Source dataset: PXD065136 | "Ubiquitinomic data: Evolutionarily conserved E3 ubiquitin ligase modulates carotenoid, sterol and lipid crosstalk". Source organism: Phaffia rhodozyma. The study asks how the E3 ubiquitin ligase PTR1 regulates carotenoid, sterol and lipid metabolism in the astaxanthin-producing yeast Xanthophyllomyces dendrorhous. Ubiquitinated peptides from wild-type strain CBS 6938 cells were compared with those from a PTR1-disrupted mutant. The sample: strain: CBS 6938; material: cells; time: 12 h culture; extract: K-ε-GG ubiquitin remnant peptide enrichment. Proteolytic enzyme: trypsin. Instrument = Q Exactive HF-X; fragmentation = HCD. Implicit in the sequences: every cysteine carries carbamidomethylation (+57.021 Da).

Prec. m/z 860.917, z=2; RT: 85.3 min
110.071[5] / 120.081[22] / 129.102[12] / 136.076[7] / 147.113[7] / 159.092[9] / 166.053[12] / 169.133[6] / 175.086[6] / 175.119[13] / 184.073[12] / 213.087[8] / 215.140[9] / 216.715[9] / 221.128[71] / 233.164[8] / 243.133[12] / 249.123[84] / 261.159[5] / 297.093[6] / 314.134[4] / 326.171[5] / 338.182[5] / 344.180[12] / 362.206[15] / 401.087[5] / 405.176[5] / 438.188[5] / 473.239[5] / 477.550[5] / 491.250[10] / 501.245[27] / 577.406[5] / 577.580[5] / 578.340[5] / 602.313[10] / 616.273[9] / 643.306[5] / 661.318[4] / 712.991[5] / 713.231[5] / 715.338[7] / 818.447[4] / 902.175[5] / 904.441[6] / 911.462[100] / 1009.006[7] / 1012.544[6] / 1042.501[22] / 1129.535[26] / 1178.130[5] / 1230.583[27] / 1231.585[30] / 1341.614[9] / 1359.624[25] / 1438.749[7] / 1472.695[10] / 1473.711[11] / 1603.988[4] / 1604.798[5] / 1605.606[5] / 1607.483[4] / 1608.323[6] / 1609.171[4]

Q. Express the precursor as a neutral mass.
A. 1719.819 Da = 2 × (m/z − 1.00728).

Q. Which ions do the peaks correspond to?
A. imm(F) = 120.081 | imm(Y) = 136.076 | y1 = 175.119 | int IE-CO = 215.140 | a2 = 221.128 | int FI-CO = 233.164 | int IE = 243.133 | b2 = 249.123 | int FI = 261.159 | int IET-H2O = 326.171 | y2 = 338.182 | int IET = 344.180 | b3 = 362.206 | b4-H2O = 473.239 | b4 = 491.250 | y3 = 501.245 | y4 = 616.273 | b6-H2O = 661.318 | y5 = 715.338 | y7 = 911.462 | y8 = 1042.501 | y9 = 1129.535 | y10 = 1230.583 | y10+i = 1231.585 | y11-H2O = 1341.614 | y11 = 1359.624 | y12 = 1472.695 | y12+i = 1473.711

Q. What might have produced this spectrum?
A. TFIETSMPVVDYYR
Match confidence: 0.99

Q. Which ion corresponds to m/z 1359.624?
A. That peak, m/z 1359.624, is y11: the last 11 residues (ETSMPVVDYYR), charge 1+.